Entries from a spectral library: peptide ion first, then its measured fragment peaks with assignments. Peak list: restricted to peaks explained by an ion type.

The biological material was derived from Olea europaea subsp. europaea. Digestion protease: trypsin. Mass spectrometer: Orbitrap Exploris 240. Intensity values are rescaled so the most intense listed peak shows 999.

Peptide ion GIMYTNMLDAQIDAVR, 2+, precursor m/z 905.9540
136.076 568 imm(Y)
143.118 442 a2
171.113 449 b2
175.120 630 y1
302.155 365 b3
345.226 698 y3
772.432 804 y7
887.458 999 y8
1000.538 873 y9
1245.632 534 y11
1246.630 756 y11 iso1
1346.679 737 y12
1509.744 278 y13
1510.742 372 y13 iso1
Probability: 0.90

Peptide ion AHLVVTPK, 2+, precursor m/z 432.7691
129.102 235 y1-18
130.086 65 y1-17
147.113 206 y1
173.129 49 VT-28 internal
181.108 291 a2
185.165 40 LV-28 internal
201.123 69 VT internal
209.103 999 b2
213.160 85 LV internal
223.155 42 HL-28 internal
226.155 142 y2-18
227.139 43 y2-17
244.165 814 y2
251.151 93 HL internal
312.227 47 LVV internal
322.187 353 b3
345.214 175 y3
350.218 25 HLV internal
388.245 53 y7-18(2+)
397.251 271 y7(2+)
421.255 160 b4
426.270 46 y4-18
444.279 60 y4
449.287 30 HLVV internal
492.327 27 a5
520.324 78 b5
543.351 145 y5
603.360 42 b6-18
621.371 62 b6
656.435 395 y6
Probability: 0.99